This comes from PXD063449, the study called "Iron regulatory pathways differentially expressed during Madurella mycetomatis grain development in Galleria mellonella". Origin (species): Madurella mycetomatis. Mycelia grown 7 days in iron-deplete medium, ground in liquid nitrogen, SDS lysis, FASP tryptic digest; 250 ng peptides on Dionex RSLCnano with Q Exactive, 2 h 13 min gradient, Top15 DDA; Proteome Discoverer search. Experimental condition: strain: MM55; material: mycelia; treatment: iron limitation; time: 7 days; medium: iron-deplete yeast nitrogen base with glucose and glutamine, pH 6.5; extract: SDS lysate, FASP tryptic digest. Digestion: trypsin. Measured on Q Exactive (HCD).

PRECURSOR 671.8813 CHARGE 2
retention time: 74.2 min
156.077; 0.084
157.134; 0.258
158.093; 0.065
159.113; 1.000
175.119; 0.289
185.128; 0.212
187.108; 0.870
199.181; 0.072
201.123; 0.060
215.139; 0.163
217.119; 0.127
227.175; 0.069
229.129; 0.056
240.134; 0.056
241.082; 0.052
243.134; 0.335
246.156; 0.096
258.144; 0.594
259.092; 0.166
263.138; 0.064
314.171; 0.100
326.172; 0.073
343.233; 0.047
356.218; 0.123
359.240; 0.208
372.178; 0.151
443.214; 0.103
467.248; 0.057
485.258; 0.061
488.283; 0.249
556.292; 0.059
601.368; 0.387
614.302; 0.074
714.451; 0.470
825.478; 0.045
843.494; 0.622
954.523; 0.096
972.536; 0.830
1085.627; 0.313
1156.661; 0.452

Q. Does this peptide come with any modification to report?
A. No, there is none to report.

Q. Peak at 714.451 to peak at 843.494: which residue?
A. gap=129.043; residue=glutamate (E); residue mass=129.043

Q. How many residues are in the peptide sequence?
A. Peptide length = 12 residues.

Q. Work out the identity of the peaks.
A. {"175.12": "y(1)", "246.16": "y(2)", "359.24": "y(3)", "488.28": "y(4)", "601.37": "y(5)", "714.45": "y(6)", "843.49": "y(7)", "972.54": "y(8)", "1085.63": "y(9)", "1156.66": "y(10)", "187.11": "b(2)", "258.14": "b(3)", "158.09": "y(1)-NH3", "229.13": "y(2)-NH3", "825.48": "y(7)-H2O", "954.52": "y(8)-H2O", "240.13": "b(3)-H2O", "159.11": "a(2)", "157.13": "internal AL-CO", "185.13": "internal AL", "199.18": "internal II-CO", "215.14": "internal LE-CO", "227.18": "internal II", "241.08": "internal EE-H2O", "243.13": "internal LE", "259.09": "internal EE", "314.17": "internal ALE", "356.22": "internal EII", "372.18": "internal LEE", "443.21": "internal ALEE", "485.26": "internal LEEI"}

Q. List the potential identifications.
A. SVALEEIIEIAR
Confidence: 0.99
Next best: none close

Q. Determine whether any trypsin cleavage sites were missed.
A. No.

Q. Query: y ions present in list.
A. y1, y2, y3, y4, y5, y6, y7, y8, y9 and y10.